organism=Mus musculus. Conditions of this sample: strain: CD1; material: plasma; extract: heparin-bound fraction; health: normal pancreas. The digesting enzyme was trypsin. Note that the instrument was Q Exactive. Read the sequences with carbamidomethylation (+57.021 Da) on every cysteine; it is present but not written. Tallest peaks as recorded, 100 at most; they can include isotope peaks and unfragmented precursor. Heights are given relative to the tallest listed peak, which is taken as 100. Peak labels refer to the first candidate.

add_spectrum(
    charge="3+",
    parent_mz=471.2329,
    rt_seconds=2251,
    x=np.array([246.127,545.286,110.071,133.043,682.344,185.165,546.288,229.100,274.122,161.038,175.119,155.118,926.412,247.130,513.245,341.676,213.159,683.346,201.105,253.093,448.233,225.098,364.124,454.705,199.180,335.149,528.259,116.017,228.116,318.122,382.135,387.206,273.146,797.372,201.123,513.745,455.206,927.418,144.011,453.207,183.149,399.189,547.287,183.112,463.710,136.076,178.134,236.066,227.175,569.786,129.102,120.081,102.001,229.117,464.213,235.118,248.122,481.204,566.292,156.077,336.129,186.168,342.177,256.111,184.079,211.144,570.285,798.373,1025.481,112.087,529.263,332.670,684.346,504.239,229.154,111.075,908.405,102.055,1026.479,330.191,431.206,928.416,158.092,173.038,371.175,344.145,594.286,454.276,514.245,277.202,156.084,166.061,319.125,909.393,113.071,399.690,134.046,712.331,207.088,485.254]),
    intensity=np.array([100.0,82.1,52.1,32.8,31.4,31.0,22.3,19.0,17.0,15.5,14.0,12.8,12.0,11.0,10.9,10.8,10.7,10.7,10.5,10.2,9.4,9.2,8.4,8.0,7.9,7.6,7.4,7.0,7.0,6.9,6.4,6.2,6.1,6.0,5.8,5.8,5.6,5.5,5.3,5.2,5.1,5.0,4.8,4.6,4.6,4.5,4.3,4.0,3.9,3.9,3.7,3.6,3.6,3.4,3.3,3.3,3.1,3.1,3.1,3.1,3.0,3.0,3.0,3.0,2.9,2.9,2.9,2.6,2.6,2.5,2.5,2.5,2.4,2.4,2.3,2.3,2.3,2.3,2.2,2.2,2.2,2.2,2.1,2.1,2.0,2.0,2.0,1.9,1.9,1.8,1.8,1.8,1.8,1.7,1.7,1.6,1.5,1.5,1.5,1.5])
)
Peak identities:
- y1 +R, 175.12
- y2 +C, 335.15
- y3 +L, 448.23
- y4 +P, 545.29
- y4^2+, 273.15
- y5 +H, 682.34
- y5^2+, 341.68
- y6 +D, 797.37
- y6^2+, 399.19
- y7 +E, 926.41
- y7^2+, 463.71
- y8 +V, 1025.48
- y8^2+, 513.25
- y9^2+ +L, 569.79
- b2 +CL, 274.12
- b3 +L, 387.21
- y1-NH3, 158.09
- y2-NH3, 318.12
- y3-NH3, 431.21
- y4-NH3, 528.26
- y7-H2O, 908.41
- y7-NH3, 909.39
- y7-H2O^2+, 454.71
- y8-H2O^2+, 504.24
- b2-H2O, 256.11
- b6-H2O, 712.33
- a1, 133.04
- a2, 246.13
- int. PL-CO, 183.15
- int. LV-CO, 185.17
- int. LL-CO, 199.18
- int. VE-CO, 201.12
- int. PL, 211.14
- int. LV, 213.16
- int. DH-CO, 225.10
- int. LL, 227.18
- int. VE, 229.12
- int. HP, 235.12
- int. DH, 253.09
- int. VED, 344.15
- int. EDH-H2O, 364.12
- int. PLC, 371.18
- int. EDH, 382.14
- int. VEDH, 481.20
- imm. E, 102.06
- imm. H, 110.07
- imm. R-NH3, 112.09
- imm. H iso1, 111.08
- a1 iso1, 134.05
- int. LV-CO iso1, 186.17
- a2 iso1, 247.13
- y2-NH3 iso1, 319.13
- y5^2+ iso1, 342.18
- y6^2+ iso1, 399.69
- y7-H2O^2+ iso1, 455.21
- y7^2+ iso1, 464.21
- y8^2+ iso1, 513.75
- y8^2+ iso2, 514.25
- y4-NH3 iso1, 529.26
- y4 iso1, 546.29
- y4 iso2, 547.29
- y9^2+ iso1, 570.29
- y5 iso1, 683.35
- y5 iso2, 684.35
- y6 iso1, 798.37
- y7 iso1, 927.42
- y7 iso2, 928.42
- y8 iso1, 1026.48
Likeliest peptide: CLLVEDHPLCR, probability 0.99
Formula: C59H98N18O18S2
Calculated mass: 1410.6748 Da
Mass error: +1.5 ppm
Bond coverage: 9 of 10
Species: Mus musculus
Precursor neutral mass: 1410.677 Da